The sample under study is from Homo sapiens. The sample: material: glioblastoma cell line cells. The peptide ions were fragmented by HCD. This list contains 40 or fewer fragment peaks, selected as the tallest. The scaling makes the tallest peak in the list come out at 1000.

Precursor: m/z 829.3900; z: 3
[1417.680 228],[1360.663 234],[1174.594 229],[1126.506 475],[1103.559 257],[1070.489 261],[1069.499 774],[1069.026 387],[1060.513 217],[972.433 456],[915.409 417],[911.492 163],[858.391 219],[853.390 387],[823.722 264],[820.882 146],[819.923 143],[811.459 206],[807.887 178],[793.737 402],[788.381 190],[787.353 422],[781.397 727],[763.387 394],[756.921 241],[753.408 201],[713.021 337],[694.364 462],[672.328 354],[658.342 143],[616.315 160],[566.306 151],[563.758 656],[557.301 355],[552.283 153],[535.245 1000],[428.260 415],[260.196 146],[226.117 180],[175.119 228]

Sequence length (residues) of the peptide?
Length: 25 residues.

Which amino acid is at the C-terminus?
Arginine, i.e. R.

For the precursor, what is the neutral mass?
From (m/z − 1.00728) × 3 we get 2485.148 Da.

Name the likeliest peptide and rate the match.
RVYFQSPPGAAGEGPGGADDEGPVR
Confidence: 99%
Lower-ranked matches: -

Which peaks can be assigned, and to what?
[(175.119, "y1"), (428.260, "y4"), (557.301, "y5"), (672.328, "y6"), (787.353, "y7"), (858.391, "y8"), (915.409, "y9"), (972.433, "y10"), (535.245, "y11++"), (1126.506, "y12"), (563.758, "y12++"), (853.390, "y19++"), (566.306, "b4"), (694.364, "b5"), (781.397, "b6"), (1103.559, "b10"), (552.283, "b10++"), (1174.594, "b11"), (616.315, "b12++"), (1360.663, "b13"), (1417.680, "b14"), (763.387, "b6-H2O"), (823.722, "prec-NH3+++"), (226.117, "PGA internal")]

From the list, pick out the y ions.
y1, y4, y5, y6, y7, y8, y9, y10, y11, y12 and y19.